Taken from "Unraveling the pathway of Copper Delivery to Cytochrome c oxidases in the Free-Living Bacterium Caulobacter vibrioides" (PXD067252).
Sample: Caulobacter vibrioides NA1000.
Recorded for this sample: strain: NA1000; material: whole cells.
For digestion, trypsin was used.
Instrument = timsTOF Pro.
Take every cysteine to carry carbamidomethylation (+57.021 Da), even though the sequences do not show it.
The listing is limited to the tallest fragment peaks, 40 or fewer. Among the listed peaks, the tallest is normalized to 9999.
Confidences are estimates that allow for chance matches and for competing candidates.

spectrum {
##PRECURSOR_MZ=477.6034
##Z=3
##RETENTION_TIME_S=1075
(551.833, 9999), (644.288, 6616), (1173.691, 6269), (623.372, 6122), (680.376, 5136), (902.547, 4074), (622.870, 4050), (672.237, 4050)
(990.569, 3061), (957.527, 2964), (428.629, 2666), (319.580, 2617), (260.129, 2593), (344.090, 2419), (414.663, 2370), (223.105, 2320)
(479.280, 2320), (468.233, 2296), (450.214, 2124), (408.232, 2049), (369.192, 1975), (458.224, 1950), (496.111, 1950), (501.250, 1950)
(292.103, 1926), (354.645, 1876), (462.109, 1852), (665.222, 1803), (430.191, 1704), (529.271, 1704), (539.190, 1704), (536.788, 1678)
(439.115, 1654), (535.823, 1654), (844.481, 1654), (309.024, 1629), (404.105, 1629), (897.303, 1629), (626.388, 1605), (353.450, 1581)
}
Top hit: ADAALSSGRKDVIK (90%)
Modifications: none
Molecular formula: C60H107N19O21
Calculated mass: 1429.7889 Da
Explained intensity: 36%
Protein match: Small ribosomal subunit protein uS19 (rpsS, B8H4D8)
Protein's organism: Caulobacter vibrioides
Order taken from the database: L5-S6, S7-K10, D11-K14
Assignments: 551.833 y10++ | 1173.691 y11 | 623.372 y12++ iso1 | 680.376 y13++ | 902.547 y8 | 622.870 y12++ | 957.527 b10 | 529.271 b6